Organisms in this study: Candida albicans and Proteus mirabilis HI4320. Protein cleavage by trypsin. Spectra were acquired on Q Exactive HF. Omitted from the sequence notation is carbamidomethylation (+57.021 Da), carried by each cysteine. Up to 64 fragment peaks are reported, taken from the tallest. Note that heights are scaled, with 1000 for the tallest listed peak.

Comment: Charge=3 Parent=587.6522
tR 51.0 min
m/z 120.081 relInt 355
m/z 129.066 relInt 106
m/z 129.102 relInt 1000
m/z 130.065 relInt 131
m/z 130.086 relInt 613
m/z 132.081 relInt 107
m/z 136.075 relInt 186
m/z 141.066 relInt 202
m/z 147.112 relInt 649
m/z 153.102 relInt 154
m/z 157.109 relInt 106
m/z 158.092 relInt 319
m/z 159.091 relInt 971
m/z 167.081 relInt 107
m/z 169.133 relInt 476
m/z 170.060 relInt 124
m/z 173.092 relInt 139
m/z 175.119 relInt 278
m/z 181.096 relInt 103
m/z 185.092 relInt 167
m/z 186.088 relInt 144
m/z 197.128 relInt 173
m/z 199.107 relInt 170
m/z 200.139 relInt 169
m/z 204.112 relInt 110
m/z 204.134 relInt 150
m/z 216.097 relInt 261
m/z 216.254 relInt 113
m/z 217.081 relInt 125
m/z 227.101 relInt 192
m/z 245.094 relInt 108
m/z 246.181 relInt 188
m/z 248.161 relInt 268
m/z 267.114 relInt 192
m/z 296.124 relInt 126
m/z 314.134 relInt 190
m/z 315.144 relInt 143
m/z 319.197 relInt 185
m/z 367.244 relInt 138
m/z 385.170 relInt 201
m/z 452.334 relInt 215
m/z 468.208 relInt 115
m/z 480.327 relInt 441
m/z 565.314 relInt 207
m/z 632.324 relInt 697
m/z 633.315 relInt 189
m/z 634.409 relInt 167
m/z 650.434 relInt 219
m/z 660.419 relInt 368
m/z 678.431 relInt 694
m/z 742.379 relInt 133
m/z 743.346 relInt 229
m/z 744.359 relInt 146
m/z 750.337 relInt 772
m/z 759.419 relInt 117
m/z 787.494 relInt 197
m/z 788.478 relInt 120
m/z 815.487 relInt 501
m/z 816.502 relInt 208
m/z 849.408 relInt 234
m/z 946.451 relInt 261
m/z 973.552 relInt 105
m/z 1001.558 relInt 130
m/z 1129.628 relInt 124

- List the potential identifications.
  RPLIPTHWQPSEATK (confidence 99%)

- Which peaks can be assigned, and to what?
  y1-18 129.102; y1-17 130.086; y1 147.112; imm(W) 159.091; int. PS-18 167.081; int. AT 173.092; b3-18^2+ 175.119; int. PT-18 181.096; int. PS 185.092; int. PT 199.107; int. SE 217.081; y2 248.161; int. PSE-18 296.124; int. PSE 314.134; int. WQ 315.144; y3 319.197; b3 367.244; int. PSEA 385.170; a4 452.334; b4 480.327; b9^2+ 565.314; y6 632.324; a6 650.434; b6-18 660.419; b6 678.431; y7-18 742.379; y7-17 743.346; a7 787.494; b7 815.487; y8 946.451; b8 1001.558; b9 1129.628

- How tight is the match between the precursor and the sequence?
  The calculated m/z is 587.6529, so the error is -1.2 ppm.

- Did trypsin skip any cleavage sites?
  Count: 0.

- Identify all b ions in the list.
  b3, b4, b6, b7, b8 and b9.